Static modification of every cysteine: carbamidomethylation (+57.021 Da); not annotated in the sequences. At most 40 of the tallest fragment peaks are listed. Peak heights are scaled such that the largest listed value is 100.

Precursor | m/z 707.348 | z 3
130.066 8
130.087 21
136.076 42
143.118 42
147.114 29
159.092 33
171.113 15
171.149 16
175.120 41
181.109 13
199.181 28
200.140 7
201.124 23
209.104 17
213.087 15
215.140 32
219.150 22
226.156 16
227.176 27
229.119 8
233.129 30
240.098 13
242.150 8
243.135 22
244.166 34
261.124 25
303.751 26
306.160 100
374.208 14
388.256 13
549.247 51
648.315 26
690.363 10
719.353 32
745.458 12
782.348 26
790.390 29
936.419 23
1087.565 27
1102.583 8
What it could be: {"IETDHWPGPPSLAAVGADMR": "99%"}
Formula: C93H142N26O29S
Theoretical neutral mass: 2119.0157 Da
Source protein: Actin binding LIM protein 1 (ABLIM1, A0A5F5PZR4)
Protein positions: 620-639
Taxon: Equus caballus
Residues whose order the peaks leave open: I1-E2, T3-W6, P7-G8, P10-L12, G16-D18
Fragment matches: {"internal-AV-CO": 143.118, "W immonium": 159.092, "internal-AV": 171.113, "y1": 175.120, "internal-SL": 201.124, "a2": 215.140, "internal-AAV": 242.150, "b2": 243.135, "y2": 306.160, "y5": 549.247, "y6": 648.315, "y7": 719.353, "b6": 782.348, "y8": 790.390, "b8": 936.419, "y11": 1087.565}

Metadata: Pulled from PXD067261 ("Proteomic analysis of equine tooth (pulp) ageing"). Source organism: Equus caballus. Sample conditions: material: dental pulp of cheek tooth; extract: guanidine hydrochloride extract. Peptides were generated by digestion with trypsin. Which instrument? Q Exactive HF.